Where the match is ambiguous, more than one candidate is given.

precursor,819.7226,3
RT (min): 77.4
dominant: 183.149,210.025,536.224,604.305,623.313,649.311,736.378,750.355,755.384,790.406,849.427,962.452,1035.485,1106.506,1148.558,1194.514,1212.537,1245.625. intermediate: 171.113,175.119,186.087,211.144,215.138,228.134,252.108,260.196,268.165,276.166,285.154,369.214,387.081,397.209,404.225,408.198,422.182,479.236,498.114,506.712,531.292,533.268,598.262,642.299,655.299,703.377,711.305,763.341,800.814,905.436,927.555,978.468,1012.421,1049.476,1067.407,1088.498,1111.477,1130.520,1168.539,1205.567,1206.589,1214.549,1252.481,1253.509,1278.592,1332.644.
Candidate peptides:
1. AVNM[+15.9949]PSHGSDVTPIGEVTLNSC[+57.0215]R | high
PTMs: oxidation on M4 and carbamidomethylation on C22; Error: +1.4 ppm; Explained intensity: 54%; Bonds covered: 14 of 22; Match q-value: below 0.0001; Protein: Esterase EstC, putative (SPOA0433, Q5LKE8); Organism: Ruegeria pomeroyi; Measured neutral mass: 2456.146 Da
Assignments: 171.113 = b2; 175.119 = y1; 183.149 = int(PI-CO); 211.144 = int(PI); 215.138 = int(TL); 228.134 = int(LN); 268.165 = int(PIG); 285.154 = b3; 369.214 = int(TPIG); 397.209 = int(PIGE); 422.182 = y3; 506.712 = b10++; 536.224 = y4; 598.262 = b6-H2O; 623.313 = y11++; 649.311 = y5; 655.299 = b13++; 750.355 = y6; 849.427 = y7; 978.468 = y8; 1012.421 = b10; 1035.485 = y9; 1111.477 = b11; 1148.558 = y10; 1194.514 = b12-H2O; 1212.537 = b12; 1245.625 = y11

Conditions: Species in the dataset: Alteromonas macleodii and Ruegeria pomeroyi DSS-3. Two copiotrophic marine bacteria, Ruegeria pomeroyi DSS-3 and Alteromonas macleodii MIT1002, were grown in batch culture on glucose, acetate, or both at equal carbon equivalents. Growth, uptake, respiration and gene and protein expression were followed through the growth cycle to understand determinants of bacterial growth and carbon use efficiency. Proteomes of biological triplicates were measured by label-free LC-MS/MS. Conditions of this sample: strain: DSS-3; material: cells; medium: acetate. The digestion used trypsin. Tandem mass spectra were obtained on Orbitrap Fusion.